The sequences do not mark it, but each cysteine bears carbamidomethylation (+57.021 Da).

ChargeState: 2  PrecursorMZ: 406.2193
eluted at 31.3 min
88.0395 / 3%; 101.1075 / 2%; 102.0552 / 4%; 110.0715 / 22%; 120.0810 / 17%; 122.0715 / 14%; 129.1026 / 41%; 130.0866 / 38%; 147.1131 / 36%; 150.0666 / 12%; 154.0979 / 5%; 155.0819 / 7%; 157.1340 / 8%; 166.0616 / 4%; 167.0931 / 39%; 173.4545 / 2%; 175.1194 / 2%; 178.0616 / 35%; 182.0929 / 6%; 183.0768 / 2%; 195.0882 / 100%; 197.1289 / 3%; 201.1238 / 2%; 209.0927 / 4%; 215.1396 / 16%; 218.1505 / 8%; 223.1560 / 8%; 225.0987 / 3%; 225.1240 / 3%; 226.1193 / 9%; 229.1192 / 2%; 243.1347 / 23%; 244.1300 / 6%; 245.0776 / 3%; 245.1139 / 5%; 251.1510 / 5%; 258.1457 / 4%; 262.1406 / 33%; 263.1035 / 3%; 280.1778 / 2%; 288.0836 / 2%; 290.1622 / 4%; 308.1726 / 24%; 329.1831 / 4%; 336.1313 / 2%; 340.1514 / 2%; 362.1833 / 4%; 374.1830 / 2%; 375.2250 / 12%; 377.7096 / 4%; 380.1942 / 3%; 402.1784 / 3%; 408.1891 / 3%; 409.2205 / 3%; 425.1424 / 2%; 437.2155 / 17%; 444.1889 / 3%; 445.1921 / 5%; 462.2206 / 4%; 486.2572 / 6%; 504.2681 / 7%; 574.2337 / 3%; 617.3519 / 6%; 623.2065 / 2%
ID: GHIEIDK (prob. 0.99)
PTMs: none
Theoretical neutral mass: 810.4236 Da
Mass error: +0.6 ppm
Matched intensity: 72%
Backbone bonds with an ion: 6 of 6
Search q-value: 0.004
Fragment assignments:
  195.0882 b2
  129.1026 y1-18
  167.0931 a2
  130.0866 y1-17
  147.1131 y1
  262.1406 y2
  308.1726 b3
  243.1347 int. IE
  110.0715 imm. H
  437.2155 b4
  215.1396 int. IE-28
  375.2250 y3
  223.1560 int. HI-28
  504.2681 y4
  617.3519 y5
  486.2572 y4-18
  244.1300 y2-18
  251.1510 int. HI
  245.1139 y2-17
  362.1833 int. HIE-18
  290.1622 b3-18
  377.7096 y6^2+
  102.0552 imm. E
  409.2205 a4
  88.0395 imm. D
  380.1942 int. HIE
  225.1240 int. IE-18
  201.1238 int. ID-28
  280.1778 a3
  101.1075 imm. K
  229.1192 int. ID

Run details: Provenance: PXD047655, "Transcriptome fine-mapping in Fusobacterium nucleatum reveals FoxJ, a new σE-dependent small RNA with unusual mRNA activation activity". Sample from Fusobacterium nucleatum subsp. nucleatum ATCC 23726. Experimental condition: strain: ATCC 23726; material: cells; genome: NZ_CP028109.1. Enzymatic digestion was performed using trypsin. Mass spectrometer Orbitrap Fusion, fragmentation HCD.